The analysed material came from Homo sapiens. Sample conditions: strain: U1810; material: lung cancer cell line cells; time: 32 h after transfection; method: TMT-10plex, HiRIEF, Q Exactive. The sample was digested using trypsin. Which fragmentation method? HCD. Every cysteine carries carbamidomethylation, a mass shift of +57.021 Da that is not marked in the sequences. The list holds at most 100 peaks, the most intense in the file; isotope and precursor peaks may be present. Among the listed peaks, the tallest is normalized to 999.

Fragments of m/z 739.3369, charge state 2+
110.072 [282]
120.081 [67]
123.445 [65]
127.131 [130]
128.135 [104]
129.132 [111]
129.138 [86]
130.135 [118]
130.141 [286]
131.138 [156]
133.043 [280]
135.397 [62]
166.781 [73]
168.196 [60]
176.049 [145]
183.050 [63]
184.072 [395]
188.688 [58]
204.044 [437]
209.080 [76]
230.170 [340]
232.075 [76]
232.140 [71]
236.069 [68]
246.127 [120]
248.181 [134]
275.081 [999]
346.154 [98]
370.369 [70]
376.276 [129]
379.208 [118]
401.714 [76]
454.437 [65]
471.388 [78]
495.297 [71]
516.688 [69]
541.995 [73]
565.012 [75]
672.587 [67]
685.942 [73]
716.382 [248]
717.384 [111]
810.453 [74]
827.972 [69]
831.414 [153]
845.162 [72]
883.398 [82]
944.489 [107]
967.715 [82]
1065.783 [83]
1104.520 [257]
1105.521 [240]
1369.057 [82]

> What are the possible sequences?
(+43.01)-CAVCLDTVHFGR
Assignment confidence: very strong, 99%

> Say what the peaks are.
232.14,y(2)
379.21,y(3)
716.38,y(6)
831.41,y(7)
944.49,y(8)
1104.52,y(9)
204.04,b(1)
275.08,b(2)
176.05,a(1)
346.15,a(3)
110.07,imm H
120.08,imm F
133.04,imm C(cam)
717.38,y(6) M+1
1105.52,y(9) M+1

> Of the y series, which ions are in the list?
y2, y3, y6, y7, y8 and y9.

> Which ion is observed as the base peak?
That peak, m/z 275.081, is b(2): the first 2 residues (CA), charge 1+.

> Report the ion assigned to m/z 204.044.
m/z 204.044: b(1), the first residue (C), charge 1+.